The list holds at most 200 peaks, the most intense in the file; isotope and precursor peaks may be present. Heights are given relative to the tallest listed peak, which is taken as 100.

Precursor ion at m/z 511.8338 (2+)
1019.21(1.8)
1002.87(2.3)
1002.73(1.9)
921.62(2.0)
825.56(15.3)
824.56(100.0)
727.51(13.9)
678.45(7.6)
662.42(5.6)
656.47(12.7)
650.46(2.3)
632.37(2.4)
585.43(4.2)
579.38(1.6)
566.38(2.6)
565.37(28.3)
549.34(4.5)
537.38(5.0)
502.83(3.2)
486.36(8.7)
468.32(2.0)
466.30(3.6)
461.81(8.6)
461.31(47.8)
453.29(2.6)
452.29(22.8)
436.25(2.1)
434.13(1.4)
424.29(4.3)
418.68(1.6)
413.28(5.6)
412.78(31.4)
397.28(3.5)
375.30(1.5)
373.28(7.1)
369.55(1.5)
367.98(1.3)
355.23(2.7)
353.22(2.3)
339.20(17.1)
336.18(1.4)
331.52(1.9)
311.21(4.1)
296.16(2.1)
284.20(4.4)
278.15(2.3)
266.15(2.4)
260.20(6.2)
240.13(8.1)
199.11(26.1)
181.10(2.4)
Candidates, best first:
* TPPAAVLLLK - secure
Mods: none
Elemental formula: C49H87N11O12
Calculated mass: 1021.6536 Da
Precursor mass error: -0.5 ppm
Matched intensity: 88%
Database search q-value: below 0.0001
Taxon: Chlorobaculum tepidum
Measured neutral mass: 1021.653 Da
Residues whose order the peaks leave open: L9-K10
Fragment ions: 824.56: y8, 461.31: y9 2+, 412.78: y8 2+, 565.37: internal PAAVLL, 199.11: b2, 452.29: internal PAAVL, 339.20: internal PAAV, 825.56: y8 13C, 727.51: y7, 656.47: y6, 486.36: y4, 461.81: y9 2+ 13C, 240.13: internal PAA, 373.28: y3, 260.20: y2, 413.28: y8 2+ 13C, 549.34: internal PPAAVL, 284.20: internal AVL, 585.43: y5, 397.28: internal AVLL, 502.83: precursor-H2O 2+, 355.23: internal AAVL, 566.38: internal PAAVLL 13C, 453.29: internal PAAVL 13C, 266.15: internal PPA, 181.10: b2-H2O, 632.37: b7-H2O, 278.15: b3-H2O, 436.25: internal PPAAV, 296.16: b3, 921.62: y9

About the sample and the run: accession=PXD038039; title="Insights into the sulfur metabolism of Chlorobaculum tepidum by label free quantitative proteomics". The sample material stems from Chlorobaculum tepidum TLS. Recorded for this sample: material: whole cell lysate; time: 40 hours post incubation. Proteins were subjected to digestion with trypsin. Peptide fragmentation: HCD.